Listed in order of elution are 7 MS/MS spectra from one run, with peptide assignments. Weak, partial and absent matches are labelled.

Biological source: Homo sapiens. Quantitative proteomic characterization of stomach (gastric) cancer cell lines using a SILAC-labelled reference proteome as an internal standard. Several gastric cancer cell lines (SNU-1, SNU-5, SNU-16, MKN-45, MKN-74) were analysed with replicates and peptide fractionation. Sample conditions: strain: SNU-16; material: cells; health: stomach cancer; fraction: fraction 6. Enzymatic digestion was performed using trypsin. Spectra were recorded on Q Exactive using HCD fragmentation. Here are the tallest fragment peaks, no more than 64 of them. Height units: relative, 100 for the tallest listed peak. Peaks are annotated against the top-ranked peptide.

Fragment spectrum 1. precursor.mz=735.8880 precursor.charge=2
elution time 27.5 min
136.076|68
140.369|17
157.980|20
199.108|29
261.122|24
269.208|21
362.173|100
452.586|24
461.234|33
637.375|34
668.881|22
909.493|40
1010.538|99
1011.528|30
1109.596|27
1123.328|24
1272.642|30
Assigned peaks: 909.493: y9, 1010.538: y10, 1109.596: y11, 1272.642: y12, 199.108: b2, 362.173: b3, 461.234: b4, 261.122: int PY, 136.076: imm Y
Peptide matches:
  TPYVTTTVSAHSAK(+8) (75%)

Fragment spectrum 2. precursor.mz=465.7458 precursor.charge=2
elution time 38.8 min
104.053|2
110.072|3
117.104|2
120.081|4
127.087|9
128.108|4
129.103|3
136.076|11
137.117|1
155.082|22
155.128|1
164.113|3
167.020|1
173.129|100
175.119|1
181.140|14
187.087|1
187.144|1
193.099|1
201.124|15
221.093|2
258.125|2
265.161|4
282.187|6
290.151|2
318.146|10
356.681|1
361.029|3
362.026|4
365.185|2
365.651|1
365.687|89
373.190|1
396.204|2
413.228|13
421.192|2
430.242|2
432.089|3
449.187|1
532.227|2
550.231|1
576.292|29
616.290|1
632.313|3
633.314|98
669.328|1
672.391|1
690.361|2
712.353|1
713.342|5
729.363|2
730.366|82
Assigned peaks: 181.140: y1, 282.187: y2, 413.228: y3, 576.292: y4, 633.314: y5, 730.366: y6, 365.687: y6²⁺, 201.124: b2, 164.113: y1-NH3, 265.161: y2-NH3, 396.204: y3-NH3, 616.290: y5-NH3, 712.353: y6-H2O, 713.342: y6-NH3, 356.681: y6-H2O²⁺, 173.129: a2, 127.087: int PG-CO, 155.082: int PG, 193.099: int GY-CO, 221.093: int GY, 318.146: int PGY, 449.187: int PGYM, 550.231: int PGYMT, 104.053: imm M, 136.076: imm Y
Peptide matches:
  SLPGYMTR(+6) (99%)
Elemental formula: C34[13C]6H65N11O12S
Explained intensity: 91%

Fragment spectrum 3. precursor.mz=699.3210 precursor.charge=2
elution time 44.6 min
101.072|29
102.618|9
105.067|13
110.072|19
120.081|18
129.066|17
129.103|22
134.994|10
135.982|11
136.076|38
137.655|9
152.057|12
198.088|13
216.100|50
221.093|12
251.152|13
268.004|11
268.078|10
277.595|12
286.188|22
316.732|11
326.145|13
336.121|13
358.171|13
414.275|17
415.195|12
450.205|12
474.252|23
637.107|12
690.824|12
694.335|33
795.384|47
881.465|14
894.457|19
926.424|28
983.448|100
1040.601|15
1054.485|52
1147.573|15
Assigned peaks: 286.188: y2, 474.252: y4, 694.335: y6, 795.384: y7, 926.424: y8, 983.448: y9, 1054.485: y10, 129.066: b2, 216.100: b3, 415.195: b5, 198.088: b3-H2O, 326.145: b4-H2O, 101.072: a2, 221.093: int GY, 358.171: int ASQA, 136.076: imm Y
Peptide matches:
  GASQAGMTGYGMPR(me) (85%)
Elemental formula: C57H92N18O19S2
Explained intensity: 62%

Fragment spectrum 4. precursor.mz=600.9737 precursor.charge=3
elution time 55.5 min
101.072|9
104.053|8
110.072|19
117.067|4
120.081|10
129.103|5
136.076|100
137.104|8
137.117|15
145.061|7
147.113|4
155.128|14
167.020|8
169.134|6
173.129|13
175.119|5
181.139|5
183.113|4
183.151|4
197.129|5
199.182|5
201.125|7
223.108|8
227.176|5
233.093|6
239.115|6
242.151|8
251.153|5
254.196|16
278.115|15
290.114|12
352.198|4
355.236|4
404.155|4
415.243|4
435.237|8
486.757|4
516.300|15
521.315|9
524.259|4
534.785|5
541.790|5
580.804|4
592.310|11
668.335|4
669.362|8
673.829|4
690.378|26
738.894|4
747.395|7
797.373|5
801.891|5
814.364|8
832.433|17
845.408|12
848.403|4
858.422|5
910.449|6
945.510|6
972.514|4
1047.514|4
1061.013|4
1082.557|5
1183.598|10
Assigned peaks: 155.128: y1, 254.196: y2, 669.362: y6, 832.433: y7, 945.510: y8, 1082.557: y9, 541.790: y9²⁺, 1183.598: y10, 592.310: y10²⁺, 690.378: y12²⁺, 747.395: y13²⁺, 145.061: b2, 137.117: y1-H2O, 352.198: y3-NH3, 738.894: y13-NH3²⁺, 290.114: b3-H2O, 404.155: b4-H2O, 117.067: a2, 169.134: int PV-CO, 173.129: int VT-CO, 183.113: int VT-H2O, 197.129: int PV, 201.125: int VT, 239.115: int TH, 278.115: int YN, 435.237: int PVTH, 101.072: imm Q, 110.072: imm H, 136.076: imm Y
Peptide matches:
  GSYNPVTHIYTAQDVK(+8) (99%)
Elemental formula: C74[13C]6H121N19[15N]2O26
Explained intensity: 64%

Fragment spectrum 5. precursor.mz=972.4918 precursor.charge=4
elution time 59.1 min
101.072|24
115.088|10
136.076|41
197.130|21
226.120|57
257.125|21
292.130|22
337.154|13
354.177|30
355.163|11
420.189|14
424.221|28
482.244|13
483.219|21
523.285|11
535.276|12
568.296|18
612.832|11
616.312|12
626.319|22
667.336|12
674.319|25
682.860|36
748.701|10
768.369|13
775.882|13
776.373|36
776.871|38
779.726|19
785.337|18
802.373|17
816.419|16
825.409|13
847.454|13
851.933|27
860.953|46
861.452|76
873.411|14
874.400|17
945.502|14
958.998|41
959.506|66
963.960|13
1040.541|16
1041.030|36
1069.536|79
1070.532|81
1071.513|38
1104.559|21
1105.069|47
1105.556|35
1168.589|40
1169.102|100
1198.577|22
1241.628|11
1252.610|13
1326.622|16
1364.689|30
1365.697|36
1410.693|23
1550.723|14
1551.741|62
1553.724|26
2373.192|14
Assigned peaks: 424.221: y4, 674.319: y6, 802.373: y7, 873.411: y8, 1069.536: y10, 535.276: y10²⁺, 1198.577: y11, 1326.622: y12, 1551.741: y14, 776.373: y14²⁺, 626.319: b10²⁺, 682.860: b11²⁺, 860.953: b15²⁺, 958.998: b17²⁺, 1040.541: b18²⁺, 1104.559: b19²⁺, 1168.589: b20²⁺, 785.337: y7-NH3, 959.506: b8-H2O, 816.419: b14-H2O²⁺, 851.933: b15-H2O²⁺, 354.177: int QQP, 355.163: int QQ(deam)P, 420.189: int YQQ, 483.219: int PQQQ(deam), 616.312: int PVYQQ, 101.072: imm Q, 136.076: imm Y, 776.871: y14²⁺ 13C, 861.452: b15²⁺ 13C, 1070.532: y10 13C, 1105.069: b19²⁺ 13C
Peptide matches:
  RPLEQQQPHHIPTSAPVYQQPQQQ(deam)PVAQSYGGYK (80%)
  RPLEQQQPHHIPTSAPVYQQPQQ(deam)QPVAQSYGGYK (5%)
Too few site-determining ions to place the modification firmly.

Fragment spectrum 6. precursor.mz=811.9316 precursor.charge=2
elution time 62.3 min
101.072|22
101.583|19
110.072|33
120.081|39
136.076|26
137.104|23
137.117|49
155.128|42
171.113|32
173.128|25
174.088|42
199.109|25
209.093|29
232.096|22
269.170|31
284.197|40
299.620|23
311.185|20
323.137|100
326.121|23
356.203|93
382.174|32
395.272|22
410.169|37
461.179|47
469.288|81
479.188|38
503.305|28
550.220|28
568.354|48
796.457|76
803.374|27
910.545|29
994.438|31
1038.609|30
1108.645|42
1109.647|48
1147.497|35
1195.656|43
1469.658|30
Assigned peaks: 155.128: y1, 269.170: y2, 356.203: y3, 469.288: y4, 568.354: y5, 796.457: y7, 1108.645: y10, 137.117: y1-H2O, 209.093: b2-H2O, 323.137: b3-H2O, 410.169: b4-H2O, 199.109: a2, 101.072: imm Q, 1109.647: y10 13C
Peptide matches:
  EPNSSAQIDIVISNK(+8) (99%)
Elemental formula: C62[13C]6H115N17[15N]2O26
Explained intensity: 48%

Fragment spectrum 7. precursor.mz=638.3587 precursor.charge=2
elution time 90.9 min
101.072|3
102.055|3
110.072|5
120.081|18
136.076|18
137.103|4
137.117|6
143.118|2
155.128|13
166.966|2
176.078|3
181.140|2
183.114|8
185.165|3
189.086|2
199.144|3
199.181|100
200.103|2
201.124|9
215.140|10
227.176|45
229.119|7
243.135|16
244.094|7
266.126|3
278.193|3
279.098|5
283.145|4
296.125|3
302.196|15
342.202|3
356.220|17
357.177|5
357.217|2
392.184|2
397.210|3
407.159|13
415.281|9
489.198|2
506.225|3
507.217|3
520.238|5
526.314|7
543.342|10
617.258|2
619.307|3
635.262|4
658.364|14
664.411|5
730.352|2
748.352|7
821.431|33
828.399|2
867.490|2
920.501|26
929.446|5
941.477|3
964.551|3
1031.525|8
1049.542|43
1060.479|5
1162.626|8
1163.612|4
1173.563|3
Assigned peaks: 155.128: y1, 302.196: y2, 415.281: y3, 543.342: y4, 658.364: y5, 821.431: y6, 920.501: y7, 1049.542: y8, 1162.626: y9, 227.176: b2, 356.220: b3, 137.117: y1-H2O, 526.314: y4-NH3, 1031.525: y8-H2O, 199.181: a2, 201.124: int EV-CO, 215.140: int LE-CO, 229.119: int EV, 243.135: int LE, 244.094: int DQ, 279.098: int YD, 342.202: int LEV, 357.177: int DQL, 392.184: int EVY, 407.159: int YDQ, 506.225: int VYDQ, 520.238: int YDQL, 101.072: imm Q, 102.055: imm E, 120.081: imm F, 136.076: imm Y
Peptide matches:
  LLEVYDQLFK(+8) (99%)
Elemental formula: C55[13C]6H94N10[15N]2O17
Explained intensity: 81%